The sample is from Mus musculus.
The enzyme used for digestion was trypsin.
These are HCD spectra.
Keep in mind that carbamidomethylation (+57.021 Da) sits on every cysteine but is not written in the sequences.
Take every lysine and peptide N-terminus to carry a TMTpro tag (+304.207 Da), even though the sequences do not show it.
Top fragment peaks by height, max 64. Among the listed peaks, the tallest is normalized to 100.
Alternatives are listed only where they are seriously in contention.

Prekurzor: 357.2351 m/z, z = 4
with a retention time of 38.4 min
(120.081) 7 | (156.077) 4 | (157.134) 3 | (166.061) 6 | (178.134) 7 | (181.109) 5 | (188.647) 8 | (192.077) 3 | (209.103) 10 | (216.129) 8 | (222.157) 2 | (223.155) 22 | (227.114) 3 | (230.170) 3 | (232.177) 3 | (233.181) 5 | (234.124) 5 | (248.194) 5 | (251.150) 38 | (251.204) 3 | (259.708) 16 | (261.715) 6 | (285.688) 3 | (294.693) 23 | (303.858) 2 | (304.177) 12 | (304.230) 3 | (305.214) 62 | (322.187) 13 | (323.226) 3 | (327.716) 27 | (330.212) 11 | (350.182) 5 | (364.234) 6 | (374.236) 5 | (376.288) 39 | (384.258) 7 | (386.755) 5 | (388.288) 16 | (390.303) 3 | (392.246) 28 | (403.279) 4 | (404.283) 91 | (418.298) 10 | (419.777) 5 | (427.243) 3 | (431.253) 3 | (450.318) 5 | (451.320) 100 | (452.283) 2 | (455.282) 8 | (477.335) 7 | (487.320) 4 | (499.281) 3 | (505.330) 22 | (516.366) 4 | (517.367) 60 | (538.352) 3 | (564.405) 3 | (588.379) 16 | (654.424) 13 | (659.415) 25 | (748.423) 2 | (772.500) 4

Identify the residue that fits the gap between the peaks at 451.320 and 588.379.
For a gap of 137.059, the match is histidine (H), with residue mass 137.059.

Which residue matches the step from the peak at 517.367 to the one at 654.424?
The step is 137.057; histidine (H) has residue mass 137.059 and matches it.

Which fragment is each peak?
451.32 (y1); 588.38 (y2); 294.69 (y2++); 659.42 (y3); 330.21 (y3++); 772.50 (y4); 386.76 (y4++); 455.28 (y5++); 303.86 (y5+++); 404.28 (b1); 517.37 (b2); 654.42 (b3); 327.72 (b3++); 384.26 (b4++); 419.78 (b5++); 376.29 (a1); 181.11 (internal AH-CO); 209.10 (internal AH); 223.16 (internal LH-CO); 251.15 (internal LH); 322.19 (internal HLA); 364.23 (internal LHL); 305.21 (whole tag)

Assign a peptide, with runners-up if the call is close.
VLHLAHK 99%

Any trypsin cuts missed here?
Zero missed sites.